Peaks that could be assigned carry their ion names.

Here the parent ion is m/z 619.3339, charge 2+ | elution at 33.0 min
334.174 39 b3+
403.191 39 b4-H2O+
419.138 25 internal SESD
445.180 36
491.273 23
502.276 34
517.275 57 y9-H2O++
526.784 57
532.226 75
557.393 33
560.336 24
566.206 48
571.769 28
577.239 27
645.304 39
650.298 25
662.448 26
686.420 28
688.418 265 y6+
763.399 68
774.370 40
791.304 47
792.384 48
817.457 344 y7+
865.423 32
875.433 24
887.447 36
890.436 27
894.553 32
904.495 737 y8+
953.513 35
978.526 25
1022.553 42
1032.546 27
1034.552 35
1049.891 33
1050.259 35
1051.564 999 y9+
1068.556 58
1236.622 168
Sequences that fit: {"SVFSESDILLK": 0.90}
Modifications: none; Elemental formula: C56H92N12O19; Share of listed intensity explained: 66%; Protein's organism: Periconia digitata; Precursor neutral mass: 1236.653 Da; Order not shown by the fragments: S1-V2, S6-K11

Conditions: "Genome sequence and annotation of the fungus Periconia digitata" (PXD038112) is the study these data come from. The sample analysed here came from Periconia digitata. Recorded for this sample: strain: Y3 (CNCM I-4278); material: mycelium. Protease used: trypsin. The measurements were made on timsTOF Pro.